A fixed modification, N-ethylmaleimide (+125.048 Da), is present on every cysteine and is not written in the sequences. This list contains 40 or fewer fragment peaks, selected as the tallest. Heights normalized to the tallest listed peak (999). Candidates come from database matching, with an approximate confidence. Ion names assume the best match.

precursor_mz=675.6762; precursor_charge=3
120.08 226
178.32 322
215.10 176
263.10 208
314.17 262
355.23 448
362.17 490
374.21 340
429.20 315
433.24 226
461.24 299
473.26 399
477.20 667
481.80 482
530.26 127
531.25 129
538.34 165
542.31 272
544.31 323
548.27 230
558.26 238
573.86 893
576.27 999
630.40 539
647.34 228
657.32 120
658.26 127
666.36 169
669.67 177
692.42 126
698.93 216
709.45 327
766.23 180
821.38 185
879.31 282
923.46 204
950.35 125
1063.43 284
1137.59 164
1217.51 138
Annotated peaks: 709.45: y6, 355.23: y6++, 481.80: y9++ +PGV, 538.34: y10++ +L, 573.86: y11++ +A, 630.40: y12++ +I, 698.93: y13++ +H, 542.31: y14+++ +C, 766.23: b5, 879.31: b6 +I, 950.35: b7 +A, 1063.43: b8 +L, 1217.51: b10 +PG, 692.42: y6-NH3, 669.67: prec-H2O+++
Best candidate: CGDCHIALPGVPALRPR, fairly confident
Modifications: only the fixed ones | Theoretical neutral mass: 2024.0084 Da | Explained intensity: 39% | Protein match: 60S ribosomal protein l34 (FGENESH: predicted gene_1.465, A0A061AUV7) | Residues: 44-60 | Protein's organism: Rhodotorula toruloides | Neutral mass: 2024.007 Da | Residues the ladder does not order: C1-D3, P9-G10, P12-R17

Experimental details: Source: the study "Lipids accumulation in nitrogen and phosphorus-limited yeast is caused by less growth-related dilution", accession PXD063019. The study covers Yarrowia lipolytica and Rhodotorula toruloides. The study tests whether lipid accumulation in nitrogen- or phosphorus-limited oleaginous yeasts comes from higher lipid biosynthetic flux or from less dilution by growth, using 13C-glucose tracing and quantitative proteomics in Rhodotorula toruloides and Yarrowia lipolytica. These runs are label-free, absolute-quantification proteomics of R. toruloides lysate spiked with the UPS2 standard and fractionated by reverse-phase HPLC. Conditions of this sample: strain: IFO0880; material: cells; method: label-free data-dependent acquisition, Orbitrap Fusion Lumos. Protein digestion was performed with trypsin. Note that fragmentation was by HCD.